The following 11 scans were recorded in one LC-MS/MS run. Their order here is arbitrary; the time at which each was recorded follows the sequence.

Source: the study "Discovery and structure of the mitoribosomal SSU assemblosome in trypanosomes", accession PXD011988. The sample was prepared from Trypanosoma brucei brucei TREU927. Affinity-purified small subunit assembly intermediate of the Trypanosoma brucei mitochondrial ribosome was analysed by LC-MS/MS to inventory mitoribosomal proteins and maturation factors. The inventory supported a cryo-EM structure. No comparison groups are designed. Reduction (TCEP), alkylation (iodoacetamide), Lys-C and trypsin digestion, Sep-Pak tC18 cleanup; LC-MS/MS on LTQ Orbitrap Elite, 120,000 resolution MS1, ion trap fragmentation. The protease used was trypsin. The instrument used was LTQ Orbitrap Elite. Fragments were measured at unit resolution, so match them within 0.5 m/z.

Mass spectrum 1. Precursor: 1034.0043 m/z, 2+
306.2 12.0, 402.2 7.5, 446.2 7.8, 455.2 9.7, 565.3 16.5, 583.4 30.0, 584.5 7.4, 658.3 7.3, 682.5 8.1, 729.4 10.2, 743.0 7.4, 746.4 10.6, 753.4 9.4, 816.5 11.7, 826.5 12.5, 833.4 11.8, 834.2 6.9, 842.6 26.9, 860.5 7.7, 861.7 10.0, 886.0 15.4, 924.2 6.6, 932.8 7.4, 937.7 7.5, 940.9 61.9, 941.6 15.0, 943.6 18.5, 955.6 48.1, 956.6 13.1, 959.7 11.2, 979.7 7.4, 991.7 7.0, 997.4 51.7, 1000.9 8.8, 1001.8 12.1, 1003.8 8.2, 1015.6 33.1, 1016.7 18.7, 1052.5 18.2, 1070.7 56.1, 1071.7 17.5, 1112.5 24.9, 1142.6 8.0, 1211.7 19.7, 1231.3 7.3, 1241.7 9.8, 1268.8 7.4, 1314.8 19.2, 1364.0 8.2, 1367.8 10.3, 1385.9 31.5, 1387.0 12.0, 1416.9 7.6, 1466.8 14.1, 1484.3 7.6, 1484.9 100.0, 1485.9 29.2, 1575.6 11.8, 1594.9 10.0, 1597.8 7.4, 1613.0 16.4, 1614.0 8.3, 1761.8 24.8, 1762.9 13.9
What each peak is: y4 (455.2); y5-H2O (565.3); y5 (583.4); y5 M+1 (584.5); y6 (682.5); b14^2 (743.0); y7 (753.4); b8 (826.5); b16^2 (842.6); b9-H2O (937.7); b18^2 (943.6); b9 (955.6); b9 M+1 (956.6); y9-H2O (979.7); y9 (997.4); b10 (1070.7); b10 M+1 (1071.7); y10 (1112.5); y11 (1241.7); b12 (1314.8); b13-H2O (1367.8); b13 (1385.9); b13 M+1 (1387.0); b14-H2O (1466.8); b14 (1484.9); b14 M+1 (1485.9); b15-H2O (1594.9); y14 (1597.8); b15 (1613.0); b15 M+1 (1614.0)
First choice: ELGGITRVEDPFAVQASDY
Match confidence: 99%
Alternatives: none close
Recorded at 59.9 min

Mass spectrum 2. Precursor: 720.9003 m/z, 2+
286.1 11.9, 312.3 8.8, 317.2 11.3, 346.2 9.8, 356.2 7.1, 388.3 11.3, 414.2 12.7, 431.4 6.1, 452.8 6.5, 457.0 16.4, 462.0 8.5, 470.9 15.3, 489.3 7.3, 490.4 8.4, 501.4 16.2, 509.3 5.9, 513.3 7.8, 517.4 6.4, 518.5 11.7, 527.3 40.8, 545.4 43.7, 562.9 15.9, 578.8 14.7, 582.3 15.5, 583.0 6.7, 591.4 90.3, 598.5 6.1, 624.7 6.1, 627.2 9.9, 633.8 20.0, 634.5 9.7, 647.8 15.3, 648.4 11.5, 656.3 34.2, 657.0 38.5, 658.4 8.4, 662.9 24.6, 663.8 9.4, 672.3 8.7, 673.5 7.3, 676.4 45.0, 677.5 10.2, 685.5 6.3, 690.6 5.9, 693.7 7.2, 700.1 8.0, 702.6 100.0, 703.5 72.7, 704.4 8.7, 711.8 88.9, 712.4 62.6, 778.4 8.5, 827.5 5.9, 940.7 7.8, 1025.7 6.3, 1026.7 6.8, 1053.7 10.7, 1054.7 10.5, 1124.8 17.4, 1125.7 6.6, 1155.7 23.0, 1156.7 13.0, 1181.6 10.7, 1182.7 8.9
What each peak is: b2 (286.1); y3 (317.2); y4 (388.3); b8^2 (470.9); y5 (501.4); b9^2 (527.3); b10^2 (562.9); b11^2 (591.4); y12^2 (656.3); p-H2O^2 (711.8); b7 (827.5); b8 (940.7); a9 (1025.7); b9 (1053.7); b10 (1124.8); b10 M+1 (1125.7); y11 (1155.7); y11 M+1 (1156.7); b11 (1181.6); b11 M+1 (1182.7)
First choice: ERPYGHSLLAGIK
Match confidence: 98%
Alternatives: none close
Recorded at 17.7 min

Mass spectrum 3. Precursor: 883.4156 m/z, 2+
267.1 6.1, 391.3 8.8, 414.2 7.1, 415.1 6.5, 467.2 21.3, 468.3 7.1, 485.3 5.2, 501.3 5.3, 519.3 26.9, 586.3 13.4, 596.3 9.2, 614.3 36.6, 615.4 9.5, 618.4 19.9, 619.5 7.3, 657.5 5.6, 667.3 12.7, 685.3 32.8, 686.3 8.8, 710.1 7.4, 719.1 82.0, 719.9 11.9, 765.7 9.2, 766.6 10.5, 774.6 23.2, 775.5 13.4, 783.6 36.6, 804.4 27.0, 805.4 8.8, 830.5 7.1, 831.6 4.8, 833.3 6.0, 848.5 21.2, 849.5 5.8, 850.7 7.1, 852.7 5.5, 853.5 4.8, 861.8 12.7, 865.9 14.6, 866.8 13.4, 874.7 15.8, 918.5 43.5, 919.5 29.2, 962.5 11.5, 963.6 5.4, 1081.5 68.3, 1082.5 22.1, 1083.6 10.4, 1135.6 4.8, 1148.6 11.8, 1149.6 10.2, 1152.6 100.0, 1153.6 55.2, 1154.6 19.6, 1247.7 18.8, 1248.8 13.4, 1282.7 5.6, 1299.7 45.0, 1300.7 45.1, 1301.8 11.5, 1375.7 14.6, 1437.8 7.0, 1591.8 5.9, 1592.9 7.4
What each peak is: y3 (391.3); b4 (467.2); b4 M+1 (468.3); y4-H2O (501.3); y4 (519.3); a5 (586.3); b5-H2O (596.3); b5 (614.3); b5 M+1 (615.4); y5 (618.4); y5 M+1 (619.5); a6 (657.5); b6-H2O (667.3); b6 (685.3); b6 M+1 (686.3); y11^2 (719.1); y12-H2O^2 (774.6); y12^2 (783.6); y6 (804.4); y6 M+1 (805.4); b7-H2O (830.5); b7-H2O M+1 (831.6); b7 (848.5); b7 M+1 (849.5); p-H2O^2 (874.7); y7 (918.5); y7 M+1 (919.5); b8 (962.5); b8 M+1 (963.6); y8 (1081.5); y8 M+1 (1082.5); y9-NH3 (1135.6); b9 (1148.6); b9 M+1 (1149.6); y9 (1152.6); y9 M+1 (1153.6); b10 (1247.7); b10 M+1 (1248.8); y10-NH3 (1282.7); y10 (1299.7); y10 M+1 (1300.7); b11 (1375.7); b13 (1591.8)
First choice: TVEHFAYNWVQTDR
Match confidence: 99%
Alternatives: none close
Recorded at 34.5 min

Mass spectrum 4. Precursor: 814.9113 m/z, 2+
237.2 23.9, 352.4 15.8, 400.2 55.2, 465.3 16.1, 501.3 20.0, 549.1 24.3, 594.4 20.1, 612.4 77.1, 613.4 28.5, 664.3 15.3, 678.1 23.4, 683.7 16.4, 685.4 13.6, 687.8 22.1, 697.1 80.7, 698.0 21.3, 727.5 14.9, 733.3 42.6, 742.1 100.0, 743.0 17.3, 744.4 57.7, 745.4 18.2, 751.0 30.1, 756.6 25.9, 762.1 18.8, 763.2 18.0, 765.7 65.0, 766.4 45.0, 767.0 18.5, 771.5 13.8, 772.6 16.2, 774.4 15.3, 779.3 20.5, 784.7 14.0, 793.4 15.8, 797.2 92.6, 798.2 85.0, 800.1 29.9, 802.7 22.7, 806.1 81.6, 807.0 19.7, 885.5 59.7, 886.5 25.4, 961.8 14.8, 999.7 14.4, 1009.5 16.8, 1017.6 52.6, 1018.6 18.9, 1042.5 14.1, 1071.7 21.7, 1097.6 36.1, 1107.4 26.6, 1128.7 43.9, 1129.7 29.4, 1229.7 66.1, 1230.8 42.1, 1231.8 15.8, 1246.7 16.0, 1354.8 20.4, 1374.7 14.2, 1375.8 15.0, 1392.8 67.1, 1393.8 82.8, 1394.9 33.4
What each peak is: b2 (237.2); b3 (400.2); b4 (501.3); y5-H2O (594.4); y5 (612.4); y5 M+1 (613.4); y12^2 (697.1); y6 (727.5); b13^2 (742.1); b6 (744.4); b6 M+1 (745.4); y13-H2O^2 (756.6); y13^2 (765.7); p-H2O^2 (806.1); y8 (885.5); y8 M+1 (886.5); b9 (1017.6); b9 M+1 (1018.6); y9 (1071.7); y10 (1128.7); y10 M+1 (1129.7); y11 (1229.7); y11 M+1 (1230.8); b12 (1354.8); y12 (1392.8)
First choice: VHYTGWGTDSHLKK
Match confidence: 99%
Alternatives: none close
Recorded at 8.9 min

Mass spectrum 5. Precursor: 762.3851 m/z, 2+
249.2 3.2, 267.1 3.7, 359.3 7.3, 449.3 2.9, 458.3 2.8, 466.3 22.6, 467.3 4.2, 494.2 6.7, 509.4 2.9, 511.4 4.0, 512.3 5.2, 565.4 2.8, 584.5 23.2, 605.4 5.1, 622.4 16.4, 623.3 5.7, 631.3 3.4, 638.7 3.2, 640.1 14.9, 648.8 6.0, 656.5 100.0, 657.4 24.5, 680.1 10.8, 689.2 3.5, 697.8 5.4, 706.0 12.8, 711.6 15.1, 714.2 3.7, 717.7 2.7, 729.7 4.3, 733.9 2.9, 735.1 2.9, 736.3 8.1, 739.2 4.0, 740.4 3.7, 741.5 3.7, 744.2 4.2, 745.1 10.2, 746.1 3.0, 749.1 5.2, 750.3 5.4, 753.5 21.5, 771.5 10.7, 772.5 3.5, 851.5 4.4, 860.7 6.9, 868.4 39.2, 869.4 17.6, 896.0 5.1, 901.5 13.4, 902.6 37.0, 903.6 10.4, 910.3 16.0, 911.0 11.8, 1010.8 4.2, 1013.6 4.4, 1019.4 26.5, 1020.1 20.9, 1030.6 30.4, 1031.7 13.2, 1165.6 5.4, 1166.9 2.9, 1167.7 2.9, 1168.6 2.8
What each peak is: y3 (359.3); y4 (458.3); a4 (466.3); b4 (494.2); y10^2 (584.5); b5-NH3 (605.4); b5 (622.4); b5 M+1 (623.3); b11^2 or y11-H2O^2 (640.1); y6 (656.5); y6 M+1 (657.4); y12^2 (706.0); y7 (771.5); y7 M+1 (772.5); b7 (868.4); b7 M+1 (869.4); y8 (902.6); y8 M+1 (903.6); y9-NH3 (1013.6); y9 (1030.6); y9 M+1 (1031.7); b10 (1165.6); y10 (1167.7)
First choice: INEHQMDPTVLAR
Match confidence: 99%
Alternatives: none close
Recorded at 22.0 min

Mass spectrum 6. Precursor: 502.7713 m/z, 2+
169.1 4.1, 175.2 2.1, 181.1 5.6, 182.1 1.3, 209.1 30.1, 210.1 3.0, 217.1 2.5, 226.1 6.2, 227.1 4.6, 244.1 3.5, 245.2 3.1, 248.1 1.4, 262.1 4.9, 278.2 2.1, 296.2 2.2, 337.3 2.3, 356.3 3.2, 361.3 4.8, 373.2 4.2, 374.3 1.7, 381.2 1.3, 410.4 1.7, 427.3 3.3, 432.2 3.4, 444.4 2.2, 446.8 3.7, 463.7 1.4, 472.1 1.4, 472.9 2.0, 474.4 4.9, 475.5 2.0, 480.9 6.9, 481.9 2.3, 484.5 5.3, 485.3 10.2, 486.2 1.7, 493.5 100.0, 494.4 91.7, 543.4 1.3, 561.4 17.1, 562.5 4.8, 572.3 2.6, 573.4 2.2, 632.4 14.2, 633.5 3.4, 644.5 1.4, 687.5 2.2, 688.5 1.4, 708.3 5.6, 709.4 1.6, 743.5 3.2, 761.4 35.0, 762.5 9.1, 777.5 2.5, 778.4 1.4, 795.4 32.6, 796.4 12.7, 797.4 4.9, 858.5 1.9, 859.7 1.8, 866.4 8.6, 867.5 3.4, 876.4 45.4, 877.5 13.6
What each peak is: y1 (175.2); b2-H2O (226.1); b2 (244.1); y2 (262.1); b3-NH3 (356.3); y3 (361.3); b3 (373.2); b4-NH3 (427.3); b4 (444.4); y4 (474.4); y4 M+1 (475.5); p-H2O^2 (493.5); y5 (561.4); y5 M+1 (562.5); y6 (632.4); y6 M+1 (633.5); y7 (761.4); y7 M+1 (762.5); y8 (876.4); y8 M+1 (877.5)
First choice: KDEASLVSR
Match confidence: 99%
Alternatives: none close
Recorded at 4.6 min

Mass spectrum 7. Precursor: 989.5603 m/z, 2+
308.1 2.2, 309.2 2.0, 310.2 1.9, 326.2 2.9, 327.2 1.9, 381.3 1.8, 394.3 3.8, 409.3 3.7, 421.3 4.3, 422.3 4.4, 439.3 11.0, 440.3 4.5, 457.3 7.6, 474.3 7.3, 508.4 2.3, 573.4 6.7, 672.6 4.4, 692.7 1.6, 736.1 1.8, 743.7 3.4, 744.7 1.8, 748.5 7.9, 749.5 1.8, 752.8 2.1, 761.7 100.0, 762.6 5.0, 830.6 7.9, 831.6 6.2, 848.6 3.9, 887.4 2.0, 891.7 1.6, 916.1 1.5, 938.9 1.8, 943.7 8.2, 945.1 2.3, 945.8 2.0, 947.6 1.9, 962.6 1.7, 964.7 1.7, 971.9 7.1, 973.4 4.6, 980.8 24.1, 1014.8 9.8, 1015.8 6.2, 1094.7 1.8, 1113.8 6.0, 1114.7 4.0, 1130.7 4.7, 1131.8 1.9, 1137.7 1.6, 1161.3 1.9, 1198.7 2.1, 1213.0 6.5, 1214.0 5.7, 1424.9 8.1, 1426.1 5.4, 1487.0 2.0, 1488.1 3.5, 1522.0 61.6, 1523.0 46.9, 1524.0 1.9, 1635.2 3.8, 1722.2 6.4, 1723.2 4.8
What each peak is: b3-H2O (326.2); b4-H2O (439.3); y3 (474.3); y4 (573.4); y5 (672.6); y6 (743.7); y6 M+1 (744.7); b7-H2O (748.5); y14^2 (761.7); y7 (830.6); b8-NH3 (848.6); y8 (943.7); b9 (964.7); p-H2O^2 (980.8); y9 (1014.8); y9 M+1 (1015.8); y10 (1113.8); y10 M+1 (1114.7); b11-H2O (1130.7); y11 (1213.0); y11 M+1 (1214.0); y13 (1424.9); y13 M+1 (1426.1); b15-H2O (1487.0); b15-NH3 (1488.1); y14 (1522.0); y14 M+1 (1523.0); y15 (1635.2); y16 (1722.2); y16 M+1 (1723.2)
First choice: QQSLPPDVVALSAVVWLR
Match confidence: 99%
Alternatives: none close
Recorded at 82.8 min

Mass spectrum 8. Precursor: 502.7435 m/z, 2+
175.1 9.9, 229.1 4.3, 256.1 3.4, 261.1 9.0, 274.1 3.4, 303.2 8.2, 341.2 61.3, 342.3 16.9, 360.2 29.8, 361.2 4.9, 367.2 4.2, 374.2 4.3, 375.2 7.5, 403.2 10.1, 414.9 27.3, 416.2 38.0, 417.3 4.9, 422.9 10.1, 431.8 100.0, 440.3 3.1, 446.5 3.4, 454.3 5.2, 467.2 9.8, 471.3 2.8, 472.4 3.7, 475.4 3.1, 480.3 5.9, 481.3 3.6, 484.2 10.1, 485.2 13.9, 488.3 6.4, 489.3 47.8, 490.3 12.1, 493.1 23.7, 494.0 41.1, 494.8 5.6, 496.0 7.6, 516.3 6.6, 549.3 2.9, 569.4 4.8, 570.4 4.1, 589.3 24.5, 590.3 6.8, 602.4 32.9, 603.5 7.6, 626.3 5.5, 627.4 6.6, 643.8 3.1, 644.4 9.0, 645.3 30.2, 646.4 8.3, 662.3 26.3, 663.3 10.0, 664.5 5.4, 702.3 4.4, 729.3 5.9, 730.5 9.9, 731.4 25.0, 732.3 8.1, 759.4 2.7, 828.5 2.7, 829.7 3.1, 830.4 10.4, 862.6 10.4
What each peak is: y1 (175.1); b3-H2O (256.1); b3 (274.1); y2 (303.2); y3 (360.2); y3 M+1 (361.2); a4 (375.2); b4 (403.2); y7^2 (431.8); y8^2 (467.2); y4-H2O (471.3); a5 (488.3); y4 (489.3); y4 M+1 (490.3); p-H2O^2 (494.0); b5 (516.3); y5 (602.4); y5 M+1 (603.5); b6-H2O (627.4); b6 (645.3); b6 M+1 (646.4); b7 (702.3); y6 (731.4); y6 M+1 (732.3); b8 (830.4); y7 (862.6)
First choice: AAMELEGQR
Match confidence: 99%
Alternatives: none close
Recorded at 10.2 min

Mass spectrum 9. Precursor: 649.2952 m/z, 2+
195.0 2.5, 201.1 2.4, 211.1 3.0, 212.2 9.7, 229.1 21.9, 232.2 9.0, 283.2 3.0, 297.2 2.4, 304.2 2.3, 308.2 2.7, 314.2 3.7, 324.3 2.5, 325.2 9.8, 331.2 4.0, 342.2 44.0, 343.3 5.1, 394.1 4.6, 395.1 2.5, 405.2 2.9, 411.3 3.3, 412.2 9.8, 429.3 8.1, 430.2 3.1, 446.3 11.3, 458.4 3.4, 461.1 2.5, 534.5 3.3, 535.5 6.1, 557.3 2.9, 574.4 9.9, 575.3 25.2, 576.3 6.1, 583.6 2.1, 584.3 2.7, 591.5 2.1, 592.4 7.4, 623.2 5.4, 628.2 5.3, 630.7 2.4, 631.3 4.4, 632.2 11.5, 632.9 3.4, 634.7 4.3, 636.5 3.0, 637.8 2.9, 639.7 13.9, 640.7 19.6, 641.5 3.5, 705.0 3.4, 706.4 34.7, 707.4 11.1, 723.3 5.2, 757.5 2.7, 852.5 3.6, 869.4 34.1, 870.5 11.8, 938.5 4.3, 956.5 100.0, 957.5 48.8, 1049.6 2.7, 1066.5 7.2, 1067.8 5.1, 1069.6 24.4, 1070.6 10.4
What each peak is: a2 (201.1); b2-H2O (211.1); b2-NH3 (212.2); b2 (229.1); y2 (232.2); b3-H2O (324.3); b3-NH3 (325.2); y3 (331.2); b3 (342.2); b4-H2O (411.3); b4-NH3 (412.2); b4 (429.3); b4 M+1 (430.2); y4 (446.3); y5-H2O (557.3); b5-H2O (574.4); y5 (575.3); y5 M+1 (576.3); p-H2O^2 (640.7); y6 (706.4); y6 M+1 (707.4); b6 (723.3); y7 (869.4); y7 M+1 (870.5); y8-H2O (938.5); y8 (956.5); y8 M+1 (957.5); b9 (1066.5); y9 (1069.6); y9 M+1 (1070.6)
First choice: NNISYMEDVGR
Match confidence: 99%
Alternatives: none close
Recorded at 25.9 min

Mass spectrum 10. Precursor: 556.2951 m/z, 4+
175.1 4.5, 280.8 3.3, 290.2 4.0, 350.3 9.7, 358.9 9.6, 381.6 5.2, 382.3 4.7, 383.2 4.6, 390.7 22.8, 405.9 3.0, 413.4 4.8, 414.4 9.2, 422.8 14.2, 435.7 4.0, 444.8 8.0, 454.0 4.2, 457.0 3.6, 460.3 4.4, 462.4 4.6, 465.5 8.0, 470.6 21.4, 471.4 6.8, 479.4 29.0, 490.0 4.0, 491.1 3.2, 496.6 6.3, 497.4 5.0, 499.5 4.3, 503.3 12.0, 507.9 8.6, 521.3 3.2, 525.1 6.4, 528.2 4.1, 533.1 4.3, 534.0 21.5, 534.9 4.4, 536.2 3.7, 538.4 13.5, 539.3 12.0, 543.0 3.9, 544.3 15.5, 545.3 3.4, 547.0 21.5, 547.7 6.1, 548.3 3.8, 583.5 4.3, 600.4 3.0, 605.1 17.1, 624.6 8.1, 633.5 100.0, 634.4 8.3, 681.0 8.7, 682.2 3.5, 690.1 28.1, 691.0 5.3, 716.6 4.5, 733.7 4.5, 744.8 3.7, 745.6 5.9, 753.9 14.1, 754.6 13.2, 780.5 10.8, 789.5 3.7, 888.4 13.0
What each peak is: y1 (175.1); b6^2 (358.9); b7^2 or y11^3 (422.8); b8^2 (479.4); b9^2 (507.9); y10^2 (605.1); y11^2 (633.5); y12-H2O^2 (681.0); y12^2 (690.1); b6 (716.6); y13^2 or b14-H2O^2 (753.9)
First choice: FRGNLQQLGSGLRPTVYC(+57.02)R
Match confidence: 98%
Alternatives: none close
Recorded at 32.0 min

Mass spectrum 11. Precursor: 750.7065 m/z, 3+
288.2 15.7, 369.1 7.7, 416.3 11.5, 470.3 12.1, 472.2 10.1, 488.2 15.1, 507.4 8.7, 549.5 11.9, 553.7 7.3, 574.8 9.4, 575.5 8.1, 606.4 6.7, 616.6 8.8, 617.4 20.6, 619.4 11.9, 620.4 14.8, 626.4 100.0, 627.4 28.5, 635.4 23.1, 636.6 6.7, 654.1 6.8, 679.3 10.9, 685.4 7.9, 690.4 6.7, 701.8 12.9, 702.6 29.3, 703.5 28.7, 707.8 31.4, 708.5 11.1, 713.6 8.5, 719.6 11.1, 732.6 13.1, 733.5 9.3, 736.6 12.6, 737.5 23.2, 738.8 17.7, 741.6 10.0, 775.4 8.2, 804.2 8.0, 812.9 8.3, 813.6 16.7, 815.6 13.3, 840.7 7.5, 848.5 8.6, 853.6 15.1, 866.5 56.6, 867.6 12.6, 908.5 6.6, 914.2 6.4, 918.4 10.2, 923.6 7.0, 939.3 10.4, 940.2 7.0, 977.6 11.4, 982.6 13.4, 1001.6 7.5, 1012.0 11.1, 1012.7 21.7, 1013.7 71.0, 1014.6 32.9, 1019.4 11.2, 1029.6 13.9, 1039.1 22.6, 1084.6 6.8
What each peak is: y2 (288.2); y3 (416.3); y8^2 (507.4); y10^2 (616.6); b11^2 (619.4); y5 (626.4); y5 M+1 (627.4); b6-NH3 (685.4); b12-H2O^2 (690.4); y6-NH3 (737.5); b14^2 (812.9); y14^2 (840.7); y7 (853.6); b8 (918.4); b9-H2O (1001.6); y17^2 (1012.0); y8 (1013.7); y8 M+1 (1014.6); b9 (1019.4); b18-H2O^2 (1029.6); y9 (1084.6)
First choice: NIQQSMSETFAC(+57.02)VQPLQLR
Match confidence: 99%
Alternatives: none close
Recorded at 62.1 min